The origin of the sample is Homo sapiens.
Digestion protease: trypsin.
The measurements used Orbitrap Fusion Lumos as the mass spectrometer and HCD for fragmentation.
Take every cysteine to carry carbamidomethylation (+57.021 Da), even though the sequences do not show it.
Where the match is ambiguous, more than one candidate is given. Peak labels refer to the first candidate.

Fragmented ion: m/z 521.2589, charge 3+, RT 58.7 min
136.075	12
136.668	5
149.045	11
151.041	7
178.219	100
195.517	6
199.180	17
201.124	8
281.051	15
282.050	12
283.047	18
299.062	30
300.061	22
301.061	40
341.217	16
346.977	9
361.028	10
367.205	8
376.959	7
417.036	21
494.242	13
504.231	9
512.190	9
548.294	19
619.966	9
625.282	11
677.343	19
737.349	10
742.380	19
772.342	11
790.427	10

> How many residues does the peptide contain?
Residues: 11.

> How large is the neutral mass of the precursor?
(m/z − 1.00728) × 3 = 1560.755 Da.

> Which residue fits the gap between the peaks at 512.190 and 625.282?
It works out to 113.092, which fits leucine or isoleucine (L/I) (residue mass 113.084).

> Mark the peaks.
548.294 is y3 +K(gg)MR, 677.343 is y4 +E, 790.427 is y5 +L, 512.190 is b4, 625.282 is b5 +L, 772.342 is b6 +F

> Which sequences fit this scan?
NMHELFLEK(gg)MR
How sure: 99%

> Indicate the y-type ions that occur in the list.
y3, y4 and y5.

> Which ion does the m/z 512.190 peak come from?
The signal at m/z 512.190 is annotated b4: the first 4 residues (NMHE), charge 1+.

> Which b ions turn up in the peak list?
b4, b5 and b6.